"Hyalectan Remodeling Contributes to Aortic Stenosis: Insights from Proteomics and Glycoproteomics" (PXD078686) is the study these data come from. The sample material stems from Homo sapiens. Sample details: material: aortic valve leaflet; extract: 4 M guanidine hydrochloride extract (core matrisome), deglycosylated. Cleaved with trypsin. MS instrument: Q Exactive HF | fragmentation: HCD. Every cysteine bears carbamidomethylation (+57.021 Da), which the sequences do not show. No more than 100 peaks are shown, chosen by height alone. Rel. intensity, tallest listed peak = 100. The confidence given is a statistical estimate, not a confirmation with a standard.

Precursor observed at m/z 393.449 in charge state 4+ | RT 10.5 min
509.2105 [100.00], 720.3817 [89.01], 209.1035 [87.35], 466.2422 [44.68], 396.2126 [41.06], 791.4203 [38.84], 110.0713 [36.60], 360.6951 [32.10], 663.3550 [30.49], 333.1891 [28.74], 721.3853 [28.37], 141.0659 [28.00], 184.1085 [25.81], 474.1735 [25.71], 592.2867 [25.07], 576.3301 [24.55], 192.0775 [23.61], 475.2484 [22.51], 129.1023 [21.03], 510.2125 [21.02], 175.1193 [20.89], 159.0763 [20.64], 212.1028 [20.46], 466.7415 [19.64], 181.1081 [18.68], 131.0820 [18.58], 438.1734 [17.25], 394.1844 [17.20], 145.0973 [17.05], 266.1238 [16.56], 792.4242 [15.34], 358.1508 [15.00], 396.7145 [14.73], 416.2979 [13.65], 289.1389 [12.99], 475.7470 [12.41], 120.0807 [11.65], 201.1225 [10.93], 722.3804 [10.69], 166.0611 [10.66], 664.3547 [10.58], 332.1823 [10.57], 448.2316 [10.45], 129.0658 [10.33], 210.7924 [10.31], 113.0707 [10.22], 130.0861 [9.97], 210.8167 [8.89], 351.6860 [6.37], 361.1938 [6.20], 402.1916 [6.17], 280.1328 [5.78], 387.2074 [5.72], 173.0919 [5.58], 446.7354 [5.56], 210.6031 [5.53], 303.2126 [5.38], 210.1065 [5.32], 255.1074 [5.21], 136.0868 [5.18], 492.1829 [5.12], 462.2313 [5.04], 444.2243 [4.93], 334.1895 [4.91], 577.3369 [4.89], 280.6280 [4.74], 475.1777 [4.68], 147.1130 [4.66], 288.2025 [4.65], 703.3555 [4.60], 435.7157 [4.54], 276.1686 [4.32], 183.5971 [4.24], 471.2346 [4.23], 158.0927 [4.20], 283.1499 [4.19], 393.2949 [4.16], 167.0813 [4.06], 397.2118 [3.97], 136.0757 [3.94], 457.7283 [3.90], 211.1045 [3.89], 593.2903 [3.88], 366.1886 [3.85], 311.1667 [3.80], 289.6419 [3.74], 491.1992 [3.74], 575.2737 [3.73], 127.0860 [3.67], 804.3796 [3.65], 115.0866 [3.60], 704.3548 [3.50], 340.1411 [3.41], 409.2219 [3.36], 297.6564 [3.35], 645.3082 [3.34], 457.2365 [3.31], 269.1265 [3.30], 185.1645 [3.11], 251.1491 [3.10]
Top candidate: AHGQDLGTAGSCLRK
Probability correct: 99%
Monoisotopic mass: 1569.7682 Da; Protein match: Collagen alpha-1(IV) chain (COL4A1, P02462); Position in protein: 1482-1496; Measured neutral mass: 1569.767 Da
Peak identities: 110.0713 Imm-H, 129.0658 int. AG, 129.1023 y(1)-18, 130.0861 y(1)-17, 131.0820 int. GT-28, 141.0659 int. GT-18, 145.0973 int. TA-28, 147.1130 y(1), 159.0763 int. GT, 173.0919 int. TA, 181.1081 a(2), 209.1035 b(2), 210.1065 b(2) 13C, 255.1074 b(5)^2, 266.1238 b(3), 303.2126 y(2), 332.1823 y(5)^2, 351.6860 y(6)-18^2, 360.6951 y(6)^2, 361.1938 y(6)^2 13C, 387.2074 y(7)-18^2, 396.2126 y(7)^2, 396.7145 y(7)^2 13C, 416.2979 y(3), 438.1734 int. HGQD, 446.7354 y(8)^2, 466.2422 y(9)-18^2, 466.7415 y(9)-18^2 13C, 475.2484 y(9)^2, 475.7470 y(9)^2 13C, 491.1992 b(5)-18, 492.1829 b(5)-17, 509.2105 b(5), 510.2125 b(5) 13C, 576.3301 y(4), 577.3369 y(4) 13C, 663.3550 y(5), 664.3547 y(5) 13C, 703.3555 y(6)-17, 704.3548 y(6)-17 13C, 720.3817 y(6), 721.3853 y(6) 13C, 791.4203 y(7), 792.4242 y(7) 13C